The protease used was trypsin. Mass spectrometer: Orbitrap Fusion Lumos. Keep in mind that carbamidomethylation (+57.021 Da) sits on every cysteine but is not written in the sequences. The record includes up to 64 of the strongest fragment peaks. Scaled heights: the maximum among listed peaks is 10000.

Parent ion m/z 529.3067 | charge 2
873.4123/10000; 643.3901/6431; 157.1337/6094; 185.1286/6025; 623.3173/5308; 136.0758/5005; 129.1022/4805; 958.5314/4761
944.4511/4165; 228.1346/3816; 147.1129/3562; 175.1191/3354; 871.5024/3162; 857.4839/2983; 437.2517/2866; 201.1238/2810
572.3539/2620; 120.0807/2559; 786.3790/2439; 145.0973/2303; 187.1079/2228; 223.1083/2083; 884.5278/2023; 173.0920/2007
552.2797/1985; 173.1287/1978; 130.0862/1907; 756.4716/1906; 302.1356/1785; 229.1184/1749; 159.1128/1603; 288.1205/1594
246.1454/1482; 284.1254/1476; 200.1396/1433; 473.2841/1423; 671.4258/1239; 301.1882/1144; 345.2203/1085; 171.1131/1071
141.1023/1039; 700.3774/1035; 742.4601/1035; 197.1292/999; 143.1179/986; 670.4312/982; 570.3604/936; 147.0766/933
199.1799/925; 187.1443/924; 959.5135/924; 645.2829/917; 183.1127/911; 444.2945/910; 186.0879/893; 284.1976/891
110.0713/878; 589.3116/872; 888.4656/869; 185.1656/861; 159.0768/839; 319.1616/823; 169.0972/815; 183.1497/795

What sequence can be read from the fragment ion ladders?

For precursor m/z 529.3067 and charge 2+: neutral mass 1056.599 Da.

y series, reading in from the C-terminus, initial value water plus a proton (19.018):
y1 175.1191: +156.1013 = R
y3 345.2203: +170.1012 = a gap consistent with A + V, or G + L/I
y4 444.2945: +99.0742 = V
y6 671.4258: +227.1313 = a gap consistent with A + R, or L/I + N, or Q + V
y7 742.4601: +71.0343 = A
y8 857.4839: +115.0238 = D
y9 958.5314: +101.0475 = T
Intact peptide (MH+) less the final y ion: 99.07 = V

That gives VTDA[227.1313 Da]V[170.1012 Da]R; these steps do not settle the rest.

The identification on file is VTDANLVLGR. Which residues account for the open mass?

227.1313: NL, 227.127 by calculation
170.1012: LG, 170.106 by calculation
Its calculated mass is 1056.593 Da, and the precursor gives 1056.599.

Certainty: 99%
Matched peaks: y9 = 958.5314, y1 = 175.1191, y8 = 857.4839, b2 = 201.1238, a2 = 173.1287, y6 = 671.4258, y3 = 345.2203, y7 = 742.4601, b2-H2O = 183.1127, y4 = 444.2945